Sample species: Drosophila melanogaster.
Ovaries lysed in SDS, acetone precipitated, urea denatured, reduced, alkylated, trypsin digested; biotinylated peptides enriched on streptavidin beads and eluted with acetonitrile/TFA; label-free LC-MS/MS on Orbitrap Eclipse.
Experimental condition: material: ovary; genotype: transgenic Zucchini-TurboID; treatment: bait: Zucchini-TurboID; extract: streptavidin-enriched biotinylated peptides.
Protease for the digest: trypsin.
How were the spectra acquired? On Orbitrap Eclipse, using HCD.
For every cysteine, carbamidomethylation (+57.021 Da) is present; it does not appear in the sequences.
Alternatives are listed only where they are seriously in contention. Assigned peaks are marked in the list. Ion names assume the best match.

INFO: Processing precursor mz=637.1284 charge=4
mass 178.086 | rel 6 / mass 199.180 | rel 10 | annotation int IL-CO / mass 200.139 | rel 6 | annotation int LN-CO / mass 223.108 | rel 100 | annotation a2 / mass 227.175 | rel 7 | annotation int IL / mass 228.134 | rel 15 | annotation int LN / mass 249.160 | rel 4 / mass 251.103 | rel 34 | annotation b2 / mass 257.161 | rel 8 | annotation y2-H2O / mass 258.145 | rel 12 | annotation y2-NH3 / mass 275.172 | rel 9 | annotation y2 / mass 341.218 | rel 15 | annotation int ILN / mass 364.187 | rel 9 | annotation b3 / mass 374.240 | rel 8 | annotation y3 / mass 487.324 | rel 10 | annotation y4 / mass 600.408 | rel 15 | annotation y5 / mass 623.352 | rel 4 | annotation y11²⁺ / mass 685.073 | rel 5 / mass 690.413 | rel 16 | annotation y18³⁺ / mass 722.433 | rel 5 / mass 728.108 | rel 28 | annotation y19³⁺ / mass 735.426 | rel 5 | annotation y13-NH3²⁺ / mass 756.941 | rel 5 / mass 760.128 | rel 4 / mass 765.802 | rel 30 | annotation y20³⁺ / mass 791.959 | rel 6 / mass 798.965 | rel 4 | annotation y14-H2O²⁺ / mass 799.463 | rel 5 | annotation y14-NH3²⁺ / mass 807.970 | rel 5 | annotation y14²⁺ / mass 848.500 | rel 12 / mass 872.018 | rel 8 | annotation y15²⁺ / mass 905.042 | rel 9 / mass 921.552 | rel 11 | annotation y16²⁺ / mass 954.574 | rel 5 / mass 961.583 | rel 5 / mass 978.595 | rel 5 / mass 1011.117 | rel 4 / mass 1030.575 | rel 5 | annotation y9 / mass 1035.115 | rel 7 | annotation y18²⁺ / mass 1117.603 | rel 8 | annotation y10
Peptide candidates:
1. SYILNIVKQIKKSGCNVLLVQK 0.99
Theoretical neutral mass: 2544.4826 Da
Precursor mass error: +0.8 ppm
Share of listed intensity explained: 84%
Cleavages seen: 13 of 21
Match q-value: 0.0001
Residues the ladder does not order: S1-Y2, N5-I6, Q9-K11, G14-V17, Q21-K22